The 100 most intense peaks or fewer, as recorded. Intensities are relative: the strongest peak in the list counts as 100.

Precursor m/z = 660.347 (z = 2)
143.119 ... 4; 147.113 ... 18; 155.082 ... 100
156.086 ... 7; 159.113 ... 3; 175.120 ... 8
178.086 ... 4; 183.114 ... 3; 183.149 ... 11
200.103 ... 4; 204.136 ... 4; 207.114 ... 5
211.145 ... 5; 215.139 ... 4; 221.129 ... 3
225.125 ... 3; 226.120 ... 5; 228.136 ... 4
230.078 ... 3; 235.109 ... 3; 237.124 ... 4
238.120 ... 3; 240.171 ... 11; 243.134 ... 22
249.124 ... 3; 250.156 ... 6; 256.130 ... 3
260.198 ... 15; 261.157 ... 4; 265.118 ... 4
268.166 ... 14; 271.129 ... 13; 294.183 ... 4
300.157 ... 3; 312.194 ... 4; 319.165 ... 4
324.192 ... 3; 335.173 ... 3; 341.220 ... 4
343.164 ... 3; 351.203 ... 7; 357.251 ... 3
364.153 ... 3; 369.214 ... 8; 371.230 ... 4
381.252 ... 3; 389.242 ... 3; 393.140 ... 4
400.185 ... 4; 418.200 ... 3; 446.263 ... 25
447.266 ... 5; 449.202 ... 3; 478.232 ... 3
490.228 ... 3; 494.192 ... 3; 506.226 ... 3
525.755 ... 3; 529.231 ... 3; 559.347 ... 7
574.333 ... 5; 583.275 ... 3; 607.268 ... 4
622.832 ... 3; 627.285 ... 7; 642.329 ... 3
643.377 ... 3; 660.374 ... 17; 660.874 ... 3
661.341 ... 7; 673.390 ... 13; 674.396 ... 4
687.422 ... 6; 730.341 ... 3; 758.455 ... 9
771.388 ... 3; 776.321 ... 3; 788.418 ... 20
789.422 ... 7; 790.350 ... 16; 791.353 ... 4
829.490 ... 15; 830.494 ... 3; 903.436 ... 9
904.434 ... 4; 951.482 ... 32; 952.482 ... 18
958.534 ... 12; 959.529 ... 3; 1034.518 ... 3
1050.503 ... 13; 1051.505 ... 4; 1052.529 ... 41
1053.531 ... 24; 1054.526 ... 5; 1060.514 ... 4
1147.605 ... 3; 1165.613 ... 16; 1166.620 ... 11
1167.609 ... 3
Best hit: GPLTYDNIGELK
Probability: 99%
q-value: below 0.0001
Protein: unspecific monooxygenase (CYP9G3, B1AAB3)
Protein positions: 363-374
Order not fixed by the main ion series: G1-P2
Assigned peaks:
ion	m/z
y1	147.113
y2	260.198
y3	389.242
y4	446.263
y5	559.347
y6	673.390
y7	788.418
y8	951.482
y9	1052.529
y10	1165.613
b2	155.082
b3	268.166
b4	369.214
y3-H2O	371.230
y7-NH3	771.388
y9-H2O	1034.518
y10-H2O	1147.605
y11-H2O(2+)	622.832
b3-H2O	250.156
b4-H2O	351.203
a3	240.171
a4	341.220
internal-PL-CO	183.149
internal-PL	211.145
internal-LT	215.139
internal-EL-H2O	225.125
internal-NI	228.136
internal-DN	230.078
internal-TY-CO	237.124
internal-EL	243.134
internal-TY	265.118
internal-PLT-H2O	294.183
internal-IGE	300.157
internal-PLT	312.194
internal-DNI	343.164
internal-YDN	393.140
internal-DNIG	400.185
internal-TYDN	494.192
internal-YDNI	506.226
b2+i	156.086
y4+i	447.266
y6+i	674.396
y7+i	789.422
y8+i	952.482
y9+i	1053.531
y9+2i	1054.526
y10+i	1166.620

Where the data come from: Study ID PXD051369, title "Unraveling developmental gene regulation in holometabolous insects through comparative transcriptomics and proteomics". The specimen is from Bombyx mori. Developmental time course of the silkworm Bombyx mori covering egg, larval, pupal and adult stages, profiled by paired proteomics and 3' RNA-seq from the same whole-animal samples. Five pooled replicates per timepoint were measured by label-free single-shot proteomics to characterise stage-specific protein dynamics and compare them with transcripts and with Drosophila melanogaster. Experimental condition: material: whole animal; time: pupa, day 3 post-pupation; stage: pupa. The proteins had been digested by trypsin. Note that the data were acquired on Orbitrap Exploris 480 with HCD fragmentation.